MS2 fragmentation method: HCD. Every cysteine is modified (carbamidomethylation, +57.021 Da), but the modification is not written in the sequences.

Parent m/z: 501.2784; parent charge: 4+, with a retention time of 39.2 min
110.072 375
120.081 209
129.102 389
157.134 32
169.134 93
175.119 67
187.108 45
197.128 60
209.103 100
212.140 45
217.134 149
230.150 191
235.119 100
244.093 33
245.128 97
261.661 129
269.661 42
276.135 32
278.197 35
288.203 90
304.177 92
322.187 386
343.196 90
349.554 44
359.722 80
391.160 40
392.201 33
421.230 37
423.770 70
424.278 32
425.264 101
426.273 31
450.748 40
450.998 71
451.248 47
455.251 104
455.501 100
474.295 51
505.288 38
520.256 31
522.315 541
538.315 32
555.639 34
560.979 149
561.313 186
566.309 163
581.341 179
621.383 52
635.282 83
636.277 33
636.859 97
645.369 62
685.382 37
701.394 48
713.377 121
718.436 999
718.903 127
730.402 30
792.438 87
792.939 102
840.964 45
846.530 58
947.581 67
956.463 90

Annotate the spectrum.
mz,ion
175.119,y1
288.203,y2
425.264,y3
522.315,y4
261.661,y4^2+
621.383,y5
718.436,y6
359.722,y6^2+
846.530,y7
423.770,y7^2+
947.581,y8
474.295,y8^2+
349.554,y9^3+
581.341,y10^2+
645.369,y11^2+
718.903,y12^2+
792.438,y13^2+
840.964,y14^2+
560.979,y14^3+
455.251,y15^4+
322.187,b3
566.309,b5
713.377,b6
956.463,b8
505.288,y4-NH3
636.859,y11-NH3^2+
304.177,b3-H2O
157.134,a2
538.315,a5
685.382,a6
169.134,int. PV-CO
197.128,int. PV
209.103,int. AH
212.140,int. TK-H2O
217.134,int. PF-CO
230.150,int. TK
235.119,int. HP
244.093,int. QD
245.128,int. PF
276.135,int. FQ
391.160,int. FQD
426.273,int. VTKP
520.256,int. PFFQ
635.282,int. PFFQD
110.072,H immonium
120.081,F immonium
455.501,y15^4+ M+1
561.313,y14^3+ M+1
792.939,y13^2+ M+1

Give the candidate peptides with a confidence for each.
LAHPFFQDVTKPVPHLR
Confidence in the match: secure
Could also be: -